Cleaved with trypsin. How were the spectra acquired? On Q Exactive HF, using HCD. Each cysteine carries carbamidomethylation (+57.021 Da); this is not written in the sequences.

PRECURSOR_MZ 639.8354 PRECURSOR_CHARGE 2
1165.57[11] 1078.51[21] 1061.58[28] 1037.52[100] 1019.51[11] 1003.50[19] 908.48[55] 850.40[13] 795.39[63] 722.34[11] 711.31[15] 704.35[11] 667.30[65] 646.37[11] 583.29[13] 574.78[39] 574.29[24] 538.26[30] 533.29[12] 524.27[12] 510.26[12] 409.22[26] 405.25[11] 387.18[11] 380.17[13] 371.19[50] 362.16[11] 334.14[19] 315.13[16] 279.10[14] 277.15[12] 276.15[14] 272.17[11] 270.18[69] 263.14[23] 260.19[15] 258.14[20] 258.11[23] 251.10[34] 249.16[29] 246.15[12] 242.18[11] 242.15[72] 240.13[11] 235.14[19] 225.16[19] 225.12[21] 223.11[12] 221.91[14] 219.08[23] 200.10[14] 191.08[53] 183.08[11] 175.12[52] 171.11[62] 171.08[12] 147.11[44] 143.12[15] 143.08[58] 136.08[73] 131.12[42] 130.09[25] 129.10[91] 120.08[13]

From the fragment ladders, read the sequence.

The precursor m/z of 639.8354 at charge 2+ translates to a neutral mass of 1277.656 Da.

y fragments, read from the C-terminus, starting with one water and one proton (19.018):
y1 175.12: +156.10 = R
y2 246.15: +71.03 = A
y3 409.22: +163.07 = Y
y4 538.26: +129.04 = E
y5 667.30: +129.04 = E
y6 795.39: +128.09 = K
y7 908.48: +113.09 = L/I
y8 1037.52: +129.04 = E
y9 1165.57: +128.05 = Q
Taking the last y ion from MH+ leaves 113.09 = L/I

b-ion series, N-terminus onward, starting at 1.007 (a proton):
b2 242.15: +241.14 = a gap, perhaps L/I + Q
b3 371.19: +129.04 = E

Answer: the peptide is IQELKEEYAR, with calculated mass 1277.662 Da. Telling L from I takes more than these masses.

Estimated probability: 0.99
Ion assignments: 175.12 [y1], 246.15 [y2], 409.22 [y3], 538.26 [y4], 667.30 [y5], 795.39 [y6], 908.48 [y7], 1037.52 [y8], 1165.57 [y9], 583.29 [y9^2], 242.15 [b2], 371.19 [b3], 1019.51 [y8-H2O], 510.26 [y8-H2O^2], 574.29 [y9-H2O^2], 574.78 [y9-NH3^2], 225.12 [b2-NH3], 242.18 [int LK], 387.18 [int KEE], 136.08 [immonium Y]